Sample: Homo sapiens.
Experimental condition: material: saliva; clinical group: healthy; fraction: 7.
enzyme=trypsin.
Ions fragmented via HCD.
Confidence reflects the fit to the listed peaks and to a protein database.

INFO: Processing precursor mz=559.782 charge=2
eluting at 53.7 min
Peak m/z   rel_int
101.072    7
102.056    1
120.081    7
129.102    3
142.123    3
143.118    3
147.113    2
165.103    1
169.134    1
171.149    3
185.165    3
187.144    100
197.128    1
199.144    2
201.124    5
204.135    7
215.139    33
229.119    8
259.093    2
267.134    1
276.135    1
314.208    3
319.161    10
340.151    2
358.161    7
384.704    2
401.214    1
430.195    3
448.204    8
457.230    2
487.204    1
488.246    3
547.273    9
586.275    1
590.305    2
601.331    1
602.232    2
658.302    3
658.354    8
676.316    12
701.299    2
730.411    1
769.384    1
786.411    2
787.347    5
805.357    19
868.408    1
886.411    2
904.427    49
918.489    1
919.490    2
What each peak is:
y1 +K 147.113
y2 +G 204.135
y3 +D 319.161
y4 +Q[+0.9840] 448.204
y5 +V 547.273
y6 +E 676.316
y7 +E 805.357
y8 +V 904.427
b2 +TI 215.139
b3 +V 314.208
y1-18 129.102
y4-18 430.195
y6-18 658.302
y7-18 787.347
y8-18 886.411
b2-18 197.128
a2 187.144
internal-VE-28 201.124
internal-VE 229.119
internal-EE 259.093
internal-VEE-18 340.151
internal-VEE 358.161
internal-VEEV 457.230
internal-EEVQ[+0.9840] 487.204
imm. E 102.056
Candidates:
- TIVEEVQ[+0.9840]DGK (99%)
Protein match: Keratin, type I cytoskeletal 17 (KRT17, Q04695) | Position in protein: 410-419 | Precursor neutral mass: 1117.549 Da